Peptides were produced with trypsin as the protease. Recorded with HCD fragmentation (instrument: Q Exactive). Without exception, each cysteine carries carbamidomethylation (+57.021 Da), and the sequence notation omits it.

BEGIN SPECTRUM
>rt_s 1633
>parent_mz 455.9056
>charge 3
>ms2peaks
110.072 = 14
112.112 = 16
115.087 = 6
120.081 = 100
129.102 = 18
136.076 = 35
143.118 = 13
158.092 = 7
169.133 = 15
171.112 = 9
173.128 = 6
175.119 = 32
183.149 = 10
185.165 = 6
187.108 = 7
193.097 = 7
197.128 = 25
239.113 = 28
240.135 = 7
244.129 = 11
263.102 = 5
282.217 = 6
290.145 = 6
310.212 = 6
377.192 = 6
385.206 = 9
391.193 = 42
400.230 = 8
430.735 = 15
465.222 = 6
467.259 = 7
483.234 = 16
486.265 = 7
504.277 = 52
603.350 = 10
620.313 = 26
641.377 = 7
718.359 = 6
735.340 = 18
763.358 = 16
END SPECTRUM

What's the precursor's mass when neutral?
Subtract 1.00728 from the m/z and multiply the result by 3: 1364.695 Da.

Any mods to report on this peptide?
No, none to report.

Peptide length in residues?
It contains 12 residues.

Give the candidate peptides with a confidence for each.
EKGIGYDVLTDR (firm)

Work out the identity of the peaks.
[(136.076, "imm. Y"), (158.092, "y1-NH3"), (175.119, "y1"), (240.135, "b2-H2O"), (244.129, "y4-NH3(2+)"), (290.145, "y2"), (391.193, "y3"), (467.259, "b5-H2O"), (486.265, "y4-H2O"), (504.277, "y4"), (603.350, "y5"), (763.358, "b7")]

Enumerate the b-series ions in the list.
b7.